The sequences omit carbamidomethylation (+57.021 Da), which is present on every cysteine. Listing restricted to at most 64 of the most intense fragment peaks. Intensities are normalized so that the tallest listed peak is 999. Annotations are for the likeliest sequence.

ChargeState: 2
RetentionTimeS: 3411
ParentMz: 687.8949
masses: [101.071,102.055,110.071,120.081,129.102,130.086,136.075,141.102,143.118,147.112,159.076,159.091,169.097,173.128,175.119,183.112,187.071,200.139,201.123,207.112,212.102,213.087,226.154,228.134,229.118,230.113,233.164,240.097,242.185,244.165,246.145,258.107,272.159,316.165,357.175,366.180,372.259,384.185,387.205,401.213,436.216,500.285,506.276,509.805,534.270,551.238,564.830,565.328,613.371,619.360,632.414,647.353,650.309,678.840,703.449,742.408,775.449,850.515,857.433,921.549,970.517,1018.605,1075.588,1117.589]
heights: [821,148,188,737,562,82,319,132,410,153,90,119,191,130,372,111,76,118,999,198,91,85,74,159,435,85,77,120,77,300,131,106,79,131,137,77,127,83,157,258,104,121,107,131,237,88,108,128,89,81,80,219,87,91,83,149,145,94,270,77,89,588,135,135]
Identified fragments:
147.11  y1 +K
244.17  y2 +P
372.26  y3 +K
632.41  y5 +FL
703.45  y6 +A
850.52  y7 +F
921.55  y8 +A
1018.61  y9 +P
509.81  y9(2+)
229.12  b2 +DL
357.18  b3 +Q
129.10  y1-H2O
130.09  y1-NH3
226.15  y2-H2O
436.22  b4-H2O
201.12  a2
316.17  int(PAF)
366.18  int(FAF)
534.27  int(PAFAF)
647.35  int(PAFAFL)
101.07  imm Q
120.08  imm F
Proposed sequence: DLQPAFAFLKPK
Conf.: 0.99
Mods: none
Monoisotopic mass: 1373.7707 Da
Matched intensity: 51%
Measured neutral mass: 1373.775 Da
Order taken from the database: D1-L2, F8-L9

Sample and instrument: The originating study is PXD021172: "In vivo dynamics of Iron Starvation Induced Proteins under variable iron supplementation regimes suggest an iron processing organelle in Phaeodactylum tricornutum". Source organism: Phaeodactylum tricornutum. Recorded for this sample: material: cells. Enzyme: trypsin. MS/MS acquired on Q Exactive Plus.